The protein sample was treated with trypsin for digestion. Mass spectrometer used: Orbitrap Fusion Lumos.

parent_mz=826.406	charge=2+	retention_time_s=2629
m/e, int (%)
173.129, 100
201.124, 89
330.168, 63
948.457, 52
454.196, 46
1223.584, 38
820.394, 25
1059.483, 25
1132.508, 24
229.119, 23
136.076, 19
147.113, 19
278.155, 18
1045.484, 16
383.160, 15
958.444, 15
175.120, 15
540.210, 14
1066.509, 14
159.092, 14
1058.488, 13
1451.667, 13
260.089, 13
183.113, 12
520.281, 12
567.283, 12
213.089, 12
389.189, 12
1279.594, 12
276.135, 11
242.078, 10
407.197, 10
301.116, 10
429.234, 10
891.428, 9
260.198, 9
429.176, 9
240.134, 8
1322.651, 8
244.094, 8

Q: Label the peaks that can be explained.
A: y1 = 147.11 | y2 = 278.16 | y3 = 407.20 | y4 = 520.28 | y7 = 820.39 | y8 = 891.43 | y9 = 948.46 | y11 = 1223.58 | y12 = 1322.65 | y13 = 1451.67 | b2 = 201.12 | b3 = 330.17 | b4 = 429.23 | b11 = 1132.51 | y3-H2O = 389.19 | y10-H2O = 1058.49 | y10-NH3 = 1059.48 | b2-H2O = 183.11 | a2 = 173.13 | internal VE = 229.12 | internal NE = 244.09 | internal FQ = 276.14 | internal GNE = 301.12

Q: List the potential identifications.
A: TVEVFQGAGNEIEMK
Reliability: 0.99

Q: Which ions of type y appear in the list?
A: y1, y2, y3, y4, y7, y8, y9, y11, y12 and y13.